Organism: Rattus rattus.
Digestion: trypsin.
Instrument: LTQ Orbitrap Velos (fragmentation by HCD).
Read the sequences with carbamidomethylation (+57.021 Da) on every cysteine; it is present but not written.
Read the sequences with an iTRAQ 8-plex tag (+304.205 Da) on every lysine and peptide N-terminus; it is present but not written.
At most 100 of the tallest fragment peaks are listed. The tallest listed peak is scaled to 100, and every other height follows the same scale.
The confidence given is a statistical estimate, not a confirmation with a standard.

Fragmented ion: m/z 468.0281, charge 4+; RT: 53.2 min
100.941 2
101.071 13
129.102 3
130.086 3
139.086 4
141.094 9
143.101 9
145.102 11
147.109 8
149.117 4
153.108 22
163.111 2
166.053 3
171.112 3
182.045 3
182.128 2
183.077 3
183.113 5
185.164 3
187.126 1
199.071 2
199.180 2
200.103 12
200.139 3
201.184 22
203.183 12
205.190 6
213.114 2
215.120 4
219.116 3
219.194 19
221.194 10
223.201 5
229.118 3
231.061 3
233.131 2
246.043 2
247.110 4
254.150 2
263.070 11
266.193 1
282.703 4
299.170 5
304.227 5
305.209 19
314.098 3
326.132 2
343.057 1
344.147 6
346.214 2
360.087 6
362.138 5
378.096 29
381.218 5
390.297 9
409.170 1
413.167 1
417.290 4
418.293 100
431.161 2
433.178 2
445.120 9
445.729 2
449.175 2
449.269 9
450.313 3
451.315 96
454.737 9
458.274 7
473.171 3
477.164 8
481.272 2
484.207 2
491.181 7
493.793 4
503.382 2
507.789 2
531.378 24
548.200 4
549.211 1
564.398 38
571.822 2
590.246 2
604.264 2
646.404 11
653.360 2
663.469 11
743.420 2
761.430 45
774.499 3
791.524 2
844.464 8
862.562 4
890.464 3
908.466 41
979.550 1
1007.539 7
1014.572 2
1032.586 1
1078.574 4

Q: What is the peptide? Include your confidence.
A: {"LIDDM(+15.99)VAQVLK": "99%"}

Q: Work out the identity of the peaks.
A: 451.315 y1 | 564.398 y2 | 282.703 y2^2+ | 663.469 y3 | 791.524 y4 | 862.562 y5 | 418.293 b1 | 531.378 b2 | 646.404 b3 | 761.430 b4 | 908.466 b5 | 1007.539 b6 | 1078.574 b7 | 774.499 y4-NH3 | 743.420 b4-H2O | 844.464 b5-CH4SO | 890.464 b5-H2O | 1014.572 b7-CH4SO | 390.297 a1 | 503.382 a2 | 979.550 a6 | 171.112 internal VA | 200.103 internal AQ | 219.116 internal M(+15.99)V-CO | 229.118 internal ID | 231.061 internal DD | 247.110 internal M(+15.99)V | 263.070 internal DM(+15.99) | 299.170 internal VAQ | 344.147 internal IDD | 362.138 internal DM(+15.99)V | 378.096 internal DDM(+15.99) | 433.178 internal DM(+15.99)VA | 477.164 internal DDM(+15.99)V | 491.181 internal IDDM(+15.99) | 101.071 imm Q | 305.209 intact tag

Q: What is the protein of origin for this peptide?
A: Isocitrate dehydrogenase [NADP], mitochondrial (Idh2, P56574, Rattus norvegicus), residues 289 to 299.

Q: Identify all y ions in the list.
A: y1, y2, y3, y4 and y5.